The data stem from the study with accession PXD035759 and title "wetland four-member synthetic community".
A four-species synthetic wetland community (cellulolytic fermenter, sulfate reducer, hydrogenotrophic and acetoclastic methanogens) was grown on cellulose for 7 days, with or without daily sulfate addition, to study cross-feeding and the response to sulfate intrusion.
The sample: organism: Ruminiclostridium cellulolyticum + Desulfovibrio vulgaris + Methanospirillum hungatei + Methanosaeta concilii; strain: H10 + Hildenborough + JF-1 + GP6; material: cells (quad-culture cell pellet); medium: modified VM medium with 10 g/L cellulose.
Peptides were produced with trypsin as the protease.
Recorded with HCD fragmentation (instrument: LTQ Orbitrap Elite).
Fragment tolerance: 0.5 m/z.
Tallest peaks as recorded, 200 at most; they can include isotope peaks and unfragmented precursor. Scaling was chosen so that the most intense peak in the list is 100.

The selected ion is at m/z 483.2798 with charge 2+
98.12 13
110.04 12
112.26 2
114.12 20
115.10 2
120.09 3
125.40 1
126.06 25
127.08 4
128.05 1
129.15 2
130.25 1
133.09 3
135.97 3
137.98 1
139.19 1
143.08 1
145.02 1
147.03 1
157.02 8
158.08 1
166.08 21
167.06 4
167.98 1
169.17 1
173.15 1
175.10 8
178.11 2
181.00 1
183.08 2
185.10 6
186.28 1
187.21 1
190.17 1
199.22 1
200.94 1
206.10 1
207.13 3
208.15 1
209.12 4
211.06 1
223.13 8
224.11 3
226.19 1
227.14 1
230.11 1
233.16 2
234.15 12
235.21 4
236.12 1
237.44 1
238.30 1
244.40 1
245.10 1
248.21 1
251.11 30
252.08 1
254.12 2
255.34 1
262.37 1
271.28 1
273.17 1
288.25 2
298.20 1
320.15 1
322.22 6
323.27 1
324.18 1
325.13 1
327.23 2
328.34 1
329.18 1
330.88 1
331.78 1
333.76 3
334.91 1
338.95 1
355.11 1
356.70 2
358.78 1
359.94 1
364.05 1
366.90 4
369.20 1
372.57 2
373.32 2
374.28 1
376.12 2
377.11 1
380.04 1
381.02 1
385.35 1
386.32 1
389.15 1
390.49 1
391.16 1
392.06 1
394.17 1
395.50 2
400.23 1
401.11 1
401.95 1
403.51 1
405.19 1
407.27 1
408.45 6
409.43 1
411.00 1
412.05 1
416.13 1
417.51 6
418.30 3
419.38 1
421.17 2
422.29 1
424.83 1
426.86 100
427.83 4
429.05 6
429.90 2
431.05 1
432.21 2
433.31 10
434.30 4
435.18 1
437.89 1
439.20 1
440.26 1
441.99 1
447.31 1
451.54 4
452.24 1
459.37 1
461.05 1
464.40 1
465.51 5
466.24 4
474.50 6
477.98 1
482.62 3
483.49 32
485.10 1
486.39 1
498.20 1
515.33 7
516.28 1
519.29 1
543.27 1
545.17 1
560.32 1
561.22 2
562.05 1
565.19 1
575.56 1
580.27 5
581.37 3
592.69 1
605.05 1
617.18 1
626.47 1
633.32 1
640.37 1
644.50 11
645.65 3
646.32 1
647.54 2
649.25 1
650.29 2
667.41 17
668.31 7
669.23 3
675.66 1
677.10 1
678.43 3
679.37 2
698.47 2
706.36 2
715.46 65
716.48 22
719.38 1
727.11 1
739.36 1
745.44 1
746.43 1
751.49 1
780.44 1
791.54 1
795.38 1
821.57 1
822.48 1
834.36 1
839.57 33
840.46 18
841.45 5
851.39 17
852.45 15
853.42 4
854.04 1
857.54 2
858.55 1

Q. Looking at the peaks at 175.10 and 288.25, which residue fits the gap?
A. Here the gap is 113.15, a match for leucine or isoleucine (L/I) with its residue mass of 113.08.

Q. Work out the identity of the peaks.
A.
175.10 → y1+
288.25 → y2+
515.33 → y4+
644.50 → y5+
715.46 → y6+
852.45 → y7+
426.86 → y7++
251.11 → b2+
322.22 → b3+
678.43 → b6+
157.02 → y1-H2O+
234.15 → b2-NH3+
433.31 → b4-H2O+
223.13 → a2+
110.04 → immonium H
516.28 → y4+ isotope
645.65 → y5+ isotope
679.37 → b6+ isotope
716.48 → y6+ isotope
853.42 → y7+ isotope

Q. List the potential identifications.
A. IHAENILR
Confidence: 99%

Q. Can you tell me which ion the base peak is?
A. Peak at m/z 426.86, assigned y7++: the last 7 residues (HAENILR), charge 2+.

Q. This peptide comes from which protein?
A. ATP-dependent Clp protease proteolytic subunit (clpP, B8I8F5, Ruminiclostridium cellulolyticum), residues 138 to 145.

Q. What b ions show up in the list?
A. b2, b3 and b6.